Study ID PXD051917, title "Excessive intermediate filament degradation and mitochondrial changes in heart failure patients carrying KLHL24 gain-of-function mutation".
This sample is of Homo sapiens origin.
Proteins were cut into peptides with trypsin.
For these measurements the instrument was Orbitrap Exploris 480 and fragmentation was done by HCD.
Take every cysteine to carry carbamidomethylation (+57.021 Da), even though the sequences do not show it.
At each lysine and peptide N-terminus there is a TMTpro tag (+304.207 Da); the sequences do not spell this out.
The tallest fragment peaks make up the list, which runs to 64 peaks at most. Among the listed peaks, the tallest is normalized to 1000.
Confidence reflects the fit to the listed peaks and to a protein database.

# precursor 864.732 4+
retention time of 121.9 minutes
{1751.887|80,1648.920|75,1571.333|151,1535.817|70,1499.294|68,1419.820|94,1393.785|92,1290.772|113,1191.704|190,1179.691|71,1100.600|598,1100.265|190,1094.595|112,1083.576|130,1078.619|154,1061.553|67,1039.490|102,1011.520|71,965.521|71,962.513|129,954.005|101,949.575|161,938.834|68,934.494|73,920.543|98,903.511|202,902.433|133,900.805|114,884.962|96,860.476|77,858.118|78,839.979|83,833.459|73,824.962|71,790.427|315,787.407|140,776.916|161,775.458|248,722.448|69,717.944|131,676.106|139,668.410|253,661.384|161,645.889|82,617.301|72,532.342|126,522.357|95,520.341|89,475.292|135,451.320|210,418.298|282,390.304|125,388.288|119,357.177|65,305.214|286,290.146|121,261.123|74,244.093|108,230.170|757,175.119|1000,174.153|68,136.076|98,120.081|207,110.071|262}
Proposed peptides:
1) LNEELKVDEETQEVLENLKDR, probability 0.99
Molecular formula: C131[13C]21H254N32[15N]6O51 | Bonds covered: 18 of 20
Peak labels: 175.119 = y1; 244.093 = internal-NE; 290.146 = y2; 305.214 = intact tag; 357.177 = internal-QEV; 390.304 = a1; 418.298 = b1; 475.292 = y5²⁺; 532.342 = b2; 645.889 = y8²⁺; 661.384 = b3; 668.410 = b6²⁺; 717.944 = b7²⁺; 722.448 = y3; 775.458 = b8²⁺; 790.427 = b4; 824.962 = y11²⁺; 839.979 = b9²⁺; 860.476 = prec-NH3⁴⁺; 903.511 = b5; 949.575 = y5; 954.005 = y13²⁺; 1011.520 = y14²⁺; 1078.619 = y6; 1083.576 = b13²⁺; 1094.595 = b20³⁺; 1191.704 = y7; 1290.772 = y8; 1419.820 = y9; 1648.920 = y11